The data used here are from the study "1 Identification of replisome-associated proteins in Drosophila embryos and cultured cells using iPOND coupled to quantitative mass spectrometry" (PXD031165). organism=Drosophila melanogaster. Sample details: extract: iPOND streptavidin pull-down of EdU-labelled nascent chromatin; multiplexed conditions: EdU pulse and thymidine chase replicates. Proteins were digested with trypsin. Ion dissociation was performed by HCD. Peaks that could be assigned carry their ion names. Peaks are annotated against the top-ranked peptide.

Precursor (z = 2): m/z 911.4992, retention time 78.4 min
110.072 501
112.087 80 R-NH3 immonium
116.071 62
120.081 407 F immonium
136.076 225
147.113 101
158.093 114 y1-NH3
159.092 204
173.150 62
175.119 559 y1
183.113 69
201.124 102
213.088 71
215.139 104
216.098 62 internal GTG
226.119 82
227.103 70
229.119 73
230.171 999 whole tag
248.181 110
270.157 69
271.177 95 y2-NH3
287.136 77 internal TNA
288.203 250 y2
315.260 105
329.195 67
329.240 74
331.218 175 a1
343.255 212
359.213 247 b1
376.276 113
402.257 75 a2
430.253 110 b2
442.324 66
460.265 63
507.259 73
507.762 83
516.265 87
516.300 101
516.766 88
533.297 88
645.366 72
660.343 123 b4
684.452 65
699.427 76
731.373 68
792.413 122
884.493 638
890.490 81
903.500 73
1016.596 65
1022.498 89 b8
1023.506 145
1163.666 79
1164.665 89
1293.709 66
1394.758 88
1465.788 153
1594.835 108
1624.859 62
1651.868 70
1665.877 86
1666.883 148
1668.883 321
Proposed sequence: (+229.16)-EATEFGTGILTNALR
ID confidence: 90%
Formula: C77[13C]4H133N20[15N]O26
Matched intensity: 37%
Bonds covered: 6 of 14
Observed mass: 1820.984 Da
Order taken from the database: T3-E4, F5-G8, I9-A13